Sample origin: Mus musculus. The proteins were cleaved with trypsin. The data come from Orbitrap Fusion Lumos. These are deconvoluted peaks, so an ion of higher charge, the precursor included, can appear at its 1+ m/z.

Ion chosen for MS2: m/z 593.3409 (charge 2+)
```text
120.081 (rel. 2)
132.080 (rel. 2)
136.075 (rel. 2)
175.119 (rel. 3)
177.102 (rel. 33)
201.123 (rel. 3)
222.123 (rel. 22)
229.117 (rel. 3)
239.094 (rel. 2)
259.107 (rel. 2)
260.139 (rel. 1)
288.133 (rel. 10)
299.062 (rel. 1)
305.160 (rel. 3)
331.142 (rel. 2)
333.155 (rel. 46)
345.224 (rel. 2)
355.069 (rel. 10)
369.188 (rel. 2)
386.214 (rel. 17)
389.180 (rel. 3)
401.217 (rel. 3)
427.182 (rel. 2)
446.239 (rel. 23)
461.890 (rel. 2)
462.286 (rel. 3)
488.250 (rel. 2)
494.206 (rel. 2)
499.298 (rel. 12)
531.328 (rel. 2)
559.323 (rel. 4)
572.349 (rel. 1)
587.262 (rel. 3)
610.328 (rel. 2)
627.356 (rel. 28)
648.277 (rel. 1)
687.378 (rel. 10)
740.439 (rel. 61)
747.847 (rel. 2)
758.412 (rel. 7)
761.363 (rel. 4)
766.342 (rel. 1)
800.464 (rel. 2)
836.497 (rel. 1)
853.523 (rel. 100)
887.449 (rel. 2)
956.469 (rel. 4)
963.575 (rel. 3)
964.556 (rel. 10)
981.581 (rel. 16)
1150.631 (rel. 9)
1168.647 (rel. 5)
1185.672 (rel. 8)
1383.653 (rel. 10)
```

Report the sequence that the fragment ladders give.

For precursor m/z 593.3409 and charge 2+: neutral mass 1184.667 Da.

y ladder as read from the C-terminus, with water plus a proton (19.018) as the base:
y1 175.119: +156.101 = R
y3 386.214: +211.095 = maybe N + P; order not shown
y4 499.298: +113.084 = L/I
y5 627.356: +128.058 = Q
y6 740.439: +113.083 = L/I
y7 853.523: +113.084 = L/I
y8 981.581: +128.058 = Q
Subtract the last y ion from the whole peptide (MH+): 204.09 = F with the terminal +57.02

b ions in order from the N-terminus, measured from a proton (1.007):
b 333.155: +332.148 = unidentified residues
b 446.239: +113.084 = L/I
b 559.323: +113.084 = L/I
b 687.378: +128.055 = Q
b 800.464: +113.086 = L/I
From the last b ion to the whole peptide (MH+ - H2O): 367.20 = unidentified residues

From these steps alone: [+57.0215]-FQLLQL[211.095 Da]R. Any L could be I.

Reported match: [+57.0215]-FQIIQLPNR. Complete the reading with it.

The gap of 211.095 is PN, calculated 211.096.
Whole peptide: calculated 1184.667 Da, measured 1184.667.

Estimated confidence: 85%
Ions assigned: imm F 120.081 | y1 175.119 | a1 177.102 | a2 305.160 | b2 333.155 | y3-NH3 369.188 | y3 386.214 | b3 446.239 | y4 499.298 | a4 531.328 | b4 559.323 | y5-NH3 610.328 | y5 627.356 | b5 687.378 | y6 740.439 | b6 800.464 | y7-NH3 836.497 | y7 853.523 | y8-NH3 964.556 | y8 981.581 | precursor 1185.672